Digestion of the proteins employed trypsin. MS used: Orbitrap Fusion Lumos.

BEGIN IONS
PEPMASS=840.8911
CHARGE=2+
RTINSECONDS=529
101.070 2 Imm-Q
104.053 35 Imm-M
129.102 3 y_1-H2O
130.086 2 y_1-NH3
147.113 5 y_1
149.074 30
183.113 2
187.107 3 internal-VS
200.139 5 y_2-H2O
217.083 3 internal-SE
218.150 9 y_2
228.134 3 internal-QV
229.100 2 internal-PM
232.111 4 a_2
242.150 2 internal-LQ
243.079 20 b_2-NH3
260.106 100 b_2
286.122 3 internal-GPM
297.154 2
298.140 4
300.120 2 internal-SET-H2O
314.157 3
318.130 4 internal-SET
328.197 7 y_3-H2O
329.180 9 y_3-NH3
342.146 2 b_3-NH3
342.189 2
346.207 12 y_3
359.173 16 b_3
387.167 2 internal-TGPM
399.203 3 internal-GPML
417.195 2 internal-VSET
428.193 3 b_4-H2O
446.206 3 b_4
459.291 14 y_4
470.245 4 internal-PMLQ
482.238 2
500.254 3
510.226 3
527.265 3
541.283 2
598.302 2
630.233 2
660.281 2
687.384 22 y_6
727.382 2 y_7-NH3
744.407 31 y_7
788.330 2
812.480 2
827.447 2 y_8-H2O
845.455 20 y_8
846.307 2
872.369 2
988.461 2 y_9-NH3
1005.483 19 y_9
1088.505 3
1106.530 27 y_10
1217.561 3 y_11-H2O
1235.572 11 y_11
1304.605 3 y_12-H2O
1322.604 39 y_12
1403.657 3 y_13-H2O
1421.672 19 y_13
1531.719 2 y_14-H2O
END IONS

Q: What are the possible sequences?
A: MQVSETC(+57.02)TGPMLQAK (prob. 99%)

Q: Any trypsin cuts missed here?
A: Missed sites: 0.

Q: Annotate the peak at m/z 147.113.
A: For m/z 147.113, the assignment is y_1: the last residue (K), charge 1+.

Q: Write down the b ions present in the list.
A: b2, b3 and b4.